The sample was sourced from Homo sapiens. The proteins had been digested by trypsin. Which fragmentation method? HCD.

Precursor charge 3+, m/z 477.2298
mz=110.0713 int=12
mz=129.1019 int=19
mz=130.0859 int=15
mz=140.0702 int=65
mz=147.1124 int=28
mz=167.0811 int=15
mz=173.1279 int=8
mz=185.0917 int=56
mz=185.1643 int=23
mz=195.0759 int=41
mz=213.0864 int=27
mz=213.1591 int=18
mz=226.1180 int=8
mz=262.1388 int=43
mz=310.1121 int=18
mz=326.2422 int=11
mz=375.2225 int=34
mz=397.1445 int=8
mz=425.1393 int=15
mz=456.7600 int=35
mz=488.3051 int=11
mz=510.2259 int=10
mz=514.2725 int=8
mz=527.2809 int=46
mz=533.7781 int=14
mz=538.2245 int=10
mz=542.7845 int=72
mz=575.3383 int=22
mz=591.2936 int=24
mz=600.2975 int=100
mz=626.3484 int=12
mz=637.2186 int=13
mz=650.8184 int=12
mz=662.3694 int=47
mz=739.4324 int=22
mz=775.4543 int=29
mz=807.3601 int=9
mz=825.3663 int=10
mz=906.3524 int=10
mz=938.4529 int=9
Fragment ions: 147.1124 (y1 +K), 262.1388 (y2 +N[Deamidated]), 375.2225 (y3 +L), 488.3051 (y4 +L), 575.3383 (y5 +S), 662.3694 (y6 +S), 775.4543 (y7 +L), 456.7600 (y8++ +H), 514.2725 (y9++ +D), 542.7845 (y10++ +G), 600.2975 (y11++ +D), 650.8184 (y12++ +T), 129.1019 (y1-H2O), 130.0859 (y1-NH3), 533.7781 (y10-H2O++), 591.2936 (y11-H2O++), 213.0864 (b2-H2O), 637.2186 (b6-H2O), 310.1121 (internal-GDH), 425.1393 (internal-DGDH), 110.0713 (immonium H)
Proposed peptide: ETDGDHLSSLLN[Deamidated]K 99%
PTMs: deamidation on N12 | Elemental formula: C59H96N16O25 | Theoretical neutral mass: 1428.6733 Da | Explained intensity: 61% | Backbone bonds with an ion: 12 of 12 | Organism: Homo sapiens | Observed mass: 1428.668 Da | Order not shown by the fragments: none